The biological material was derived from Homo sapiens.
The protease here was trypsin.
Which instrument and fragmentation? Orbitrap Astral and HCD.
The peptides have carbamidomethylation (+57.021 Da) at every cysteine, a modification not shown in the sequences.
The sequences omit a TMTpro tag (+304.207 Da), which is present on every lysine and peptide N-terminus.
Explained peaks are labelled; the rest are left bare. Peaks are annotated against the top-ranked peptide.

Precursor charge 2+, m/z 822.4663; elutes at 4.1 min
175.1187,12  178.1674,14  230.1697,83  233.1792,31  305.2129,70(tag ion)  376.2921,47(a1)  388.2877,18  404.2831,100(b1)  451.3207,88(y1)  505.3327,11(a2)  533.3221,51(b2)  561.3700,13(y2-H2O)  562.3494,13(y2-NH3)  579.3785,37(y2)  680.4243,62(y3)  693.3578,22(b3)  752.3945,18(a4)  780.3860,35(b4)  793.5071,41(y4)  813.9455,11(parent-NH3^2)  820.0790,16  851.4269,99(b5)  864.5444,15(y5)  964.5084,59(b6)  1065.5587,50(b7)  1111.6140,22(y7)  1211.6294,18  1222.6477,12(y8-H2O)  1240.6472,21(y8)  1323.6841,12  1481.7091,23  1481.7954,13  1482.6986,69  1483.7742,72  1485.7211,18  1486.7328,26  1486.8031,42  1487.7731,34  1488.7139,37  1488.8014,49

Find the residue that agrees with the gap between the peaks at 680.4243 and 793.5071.
The residue mass of leucine or isoleucine (L/I) is 113.0841, which matches the gap of 113.0828.

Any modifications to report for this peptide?
No, none to report.

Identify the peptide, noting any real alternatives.
VECSALTQK
Est. probability: 0.99